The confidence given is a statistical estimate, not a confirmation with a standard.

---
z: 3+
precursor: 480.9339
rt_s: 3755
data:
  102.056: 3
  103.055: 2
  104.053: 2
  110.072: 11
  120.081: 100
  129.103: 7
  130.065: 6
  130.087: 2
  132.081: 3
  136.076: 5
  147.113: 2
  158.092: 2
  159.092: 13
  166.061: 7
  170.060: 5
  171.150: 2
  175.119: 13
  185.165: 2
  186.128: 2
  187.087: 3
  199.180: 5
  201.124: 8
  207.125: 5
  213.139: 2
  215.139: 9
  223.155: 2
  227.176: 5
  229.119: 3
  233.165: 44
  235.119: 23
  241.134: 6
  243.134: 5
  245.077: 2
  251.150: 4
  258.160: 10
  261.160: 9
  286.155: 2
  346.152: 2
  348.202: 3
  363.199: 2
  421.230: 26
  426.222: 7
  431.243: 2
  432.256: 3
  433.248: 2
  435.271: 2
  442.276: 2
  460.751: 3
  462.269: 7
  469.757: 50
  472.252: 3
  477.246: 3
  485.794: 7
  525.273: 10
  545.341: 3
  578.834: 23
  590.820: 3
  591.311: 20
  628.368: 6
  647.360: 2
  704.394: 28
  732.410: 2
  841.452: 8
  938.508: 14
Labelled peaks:
mz,ion
102.056,imm E
110.072,imm H
120.081,imm F
158.092,y(1)-NH3
175.119,y(1)
199.180,int(LL-CO)
201.124,int(EV-CO)
207.125,int(PH-CO)
215.139,int(LE-CO)
223.155,int(HL-CO)
227.176,int(LL)
229.119,int(EV)
233.165,a(2)
235.119,int(PH)
243.134,int(LE)
251.150,int(HL)
261.160,b(2)
348.202,int(PHL)
363.199,y(3)
421.230,y(7)^2
460.751,y(8)-H2O^2
462.269,y(4)
469.757,y(8)^2
477.246,int(LEPH)
525.273,y(9)-H2O^2
590.820,y(10)^2
591.311,y(5)
647.360,y(11)^2
704.394,y(6)
841.452,y(7)
938.508,y(8)
Peptide matches:
1. FLLEPHLEVSTR - 99%
PTMs: none | Calculated monoisotopic mass: 1439.7773 Da | Mass error: +1.8 ppm | Explained intensity: 74% | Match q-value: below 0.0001 | Source protein: DNA topoisomerase (ATP-hydrolyzing) (MXAN_2485, Q1D9G9) | Position in protein: 671-682

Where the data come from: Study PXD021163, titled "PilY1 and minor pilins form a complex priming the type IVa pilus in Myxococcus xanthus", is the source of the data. The origin of the sample is Myxococcus xanthus DK 1622. Experimental condition: strain: DK1622 derivative. Peptides were produced with trypsin as the protease. For these measurements the instrument was Q Exactive.